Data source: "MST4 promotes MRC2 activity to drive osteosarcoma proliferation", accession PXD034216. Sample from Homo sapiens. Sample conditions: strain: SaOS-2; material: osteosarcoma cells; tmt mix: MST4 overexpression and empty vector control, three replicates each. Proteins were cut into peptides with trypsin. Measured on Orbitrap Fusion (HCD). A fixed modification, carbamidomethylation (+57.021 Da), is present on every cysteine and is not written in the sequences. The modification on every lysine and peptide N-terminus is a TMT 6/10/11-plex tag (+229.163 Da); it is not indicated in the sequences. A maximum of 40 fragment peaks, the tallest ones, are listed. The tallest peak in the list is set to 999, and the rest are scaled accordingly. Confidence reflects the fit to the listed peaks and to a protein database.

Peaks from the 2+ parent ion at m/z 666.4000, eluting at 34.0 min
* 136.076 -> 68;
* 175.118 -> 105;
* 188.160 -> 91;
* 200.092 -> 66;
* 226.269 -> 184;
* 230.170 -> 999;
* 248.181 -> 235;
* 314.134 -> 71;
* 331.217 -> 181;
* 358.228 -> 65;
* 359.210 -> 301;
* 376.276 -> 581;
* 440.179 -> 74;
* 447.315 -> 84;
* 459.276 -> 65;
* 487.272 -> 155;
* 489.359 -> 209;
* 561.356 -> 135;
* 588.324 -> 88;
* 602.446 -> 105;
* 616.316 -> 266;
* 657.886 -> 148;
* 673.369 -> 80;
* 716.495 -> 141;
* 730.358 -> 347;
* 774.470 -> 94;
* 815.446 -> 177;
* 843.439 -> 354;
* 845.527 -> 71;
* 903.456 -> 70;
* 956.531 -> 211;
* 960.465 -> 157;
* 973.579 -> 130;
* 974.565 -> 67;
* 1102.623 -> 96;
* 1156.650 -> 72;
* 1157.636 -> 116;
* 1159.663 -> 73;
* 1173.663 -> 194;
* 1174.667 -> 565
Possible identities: {"EQENLLK": 0.99}
Explained intensity: 62%; Backbone bonds with an ion: 6 of 6; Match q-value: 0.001; Source protein: Trichoplein keratin filament-binding protein (TCHP, Q9BT92); Location: 240-246; Protein's organism: Homo sapiens; Neutral mass: 1330.785 Da; Residues the ladder does not order: none
Identified fragments:
* 136.076 -> 68 (unknown);
* 175.118 -> 105 (unknown);
* 188.160 -> 91 (unknown);
* 200.092 -> 66 (unknown);
* 226.269 -> 184 (unknown);
* 230.170 -> 999 (tag ion);
* 248.181 -> 235 (unknown);
* 314.134 -> 71 (unknown);
* 331.217 -> 181 (a1);
* 358.228 -> 65 (unknown);
* 359.210 -> 301 (b1);
* 376.276 -> 581 (y1);
* 440.179 -> 74 (unknown);
* 447.315 -> 84 (unknown);
* 459.276 -> 65 (a2);
* 487.272 -> 155 (b2);
* 489.359 -> 209 (y2);
* 561.356 -> 135 (unknown);
* 588.324 -> 88 (a3);
* 602.446 -> 105 (y3);
* 616.316 -> 266 (b3);
* 657.886 -> 148 (prec-NH3^2);
* 673.369 -> 80 (unknown);
* 716.495 -> 141 (y4);
* 730.358 -> 347 (b4);
* 774.470 -> 94 (unknown);
* 815.446 -> 177 (a5);
* 843.439 -> 354 (b5);
* 845.527 -> 71 (y5);
* 903.456 -> 70 (unknown);
* 956.531 -> 211 (b6);
* 960.465 -> 157 (unknown);
* 973.579 -> 130 (y6);
* 974.565 -> 67 (unknown);
* 1102.623 -> 96 (unknown);
* 1156.650 -> 72 (unknown);
* 1157.636 -> 116 (unknown);
* 1159.663 -> 73 (unknown);
* 1173.663 -> 194 (unknown);
* 1174.667 -> 565 (unknown)